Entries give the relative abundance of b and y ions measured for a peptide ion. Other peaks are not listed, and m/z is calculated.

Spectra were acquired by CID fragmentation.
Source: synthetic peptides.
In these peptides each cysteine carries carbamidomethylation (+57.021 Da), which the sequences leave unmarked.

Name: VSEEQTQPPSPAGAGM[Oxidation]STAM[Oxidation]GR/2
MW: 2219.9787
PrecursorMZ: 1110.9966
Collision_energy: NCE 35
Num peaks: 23
573.2515 2 b5
638.2927 2 y6
674.2991 3 b6
710.3214 1 y15^2
785.3281 11 y7
802.3577 20 b7
824.8745 2 y17^2
842.3495 5 y8
888.9038 3 y18^2
913.3866 2 y9
953.4251 2 y19^2
970.4081 5 y10
1017.9464 3 y20^2
1061.4624 2 y21^2
1083.4952 4 b10
1138.4979 10 y12
1225.5300 3 y13
1251.5852 1 b12
1322.5828 5 y14
1379.6438 3 b14
1419.6355 100 y15
1547.6941 3 y16
1648.7418 1 y17

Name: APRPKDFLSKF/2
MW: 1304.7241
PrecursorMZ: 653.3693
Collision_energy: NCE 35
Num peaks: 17
294.1812 3 y2
325.1983 3 b3
381.2133 4 y3
463.2664 2 b8^2
494.2973 1 y4
506.7823 9 b9^2
550.3460 3 b5
569.3244 2 y9^2
570.8298 100 b10^2
617.8508 1 y10^2
641.3657 11 y5
665.3729 20 b6
756.3926 1 y6
812.4413 5 b7
925.5254 27 b8
981.5404 3 y8
1012.5574 11 b9

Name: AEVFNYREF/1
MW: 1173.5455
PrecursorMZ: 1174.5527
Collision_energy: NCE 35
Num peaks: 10
451.2299 4 y3
561.2667 1 b5
614.2933 6 y4
724.3301 3 b6
728.3362 4 y5
875.4046 5 y6
880.4312 25 b7
974.4730 100 y7
1009.4738 20 b8
1103.5156 1 y8

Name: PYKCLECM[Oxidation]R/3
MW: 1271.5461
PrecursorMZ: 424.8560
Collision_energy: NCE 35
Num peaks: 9
261.1234 6 b2
331.6702 6 b5^2
396.1915 9 b6^2
482.1850 26 y3
506.7223 50 y7^2
549.2490 3 b4
588.2540 100 y8^2
611.2276 12 y4
884.3423 6 y6

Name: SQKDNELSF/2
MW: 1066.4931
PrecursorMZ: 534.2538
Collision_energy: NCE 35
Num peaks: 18
166.0863 27 y1
216.0979 15 b2
253.1183 74 y2
344.1928 4 b3
351.6563 2 b6^2
366.2024 13 y3
408.1983 9 b7^2
451.7143 85 b8^2
459.2198 6 b4
490.7378 3 y8^2
495.2449 4 y4
573.2627 6 b5
609.2878 2 y5
702.3053 21 b6
724.3148 5 y6
815.3893 100 b7
852.4098 45 y7
902.4214 47 b8

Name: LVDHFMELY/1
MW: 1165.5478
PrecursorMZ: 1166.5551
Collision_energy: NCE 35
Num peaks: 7
465.2456 3 b4
612.3140 15 b5
743.3545 15 b6
839.3756 7 y6
872.3971 56 b7
954.4026 6 y7
985.4811 100 b8

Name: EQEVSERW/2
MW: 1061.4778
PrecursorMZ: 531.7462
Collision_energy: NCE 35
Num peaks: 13
205.0972 6 y1
258.1085 2 b2
361.1983 14 y2
387.1510 1 b3
403.1956 1 y6^2
429.7012 1 b7^2
467.2249 3 y7^2
486.2195 2 b4
490.2408 13 y3
577.2729 100 y4
676.3413 14 y5
805.3839 12 y6
858.3952 3 b7

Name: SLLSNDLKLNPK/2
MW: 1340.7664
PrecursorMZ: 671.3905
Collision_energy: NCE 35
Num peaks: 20
201.1234 8 b2
244.1656 18 y2
314.2074 6 b3
358.2085 15 y3
401.2395 3 b4
471.2926 20 y4
515.2824 37 b5
571.3324 100 y10^2
599.3875 15 y5
627.8745 8 y11^2
630.3093 5 b6
712.4716 18 y6
743.3934 3 b7
827.4985 14 y7
871.4883 3 b8
941.5414 22 y8
984.5724 17 b9
1028.5735 50 y9
1098.6154 32 b10
1141.6576 17 y10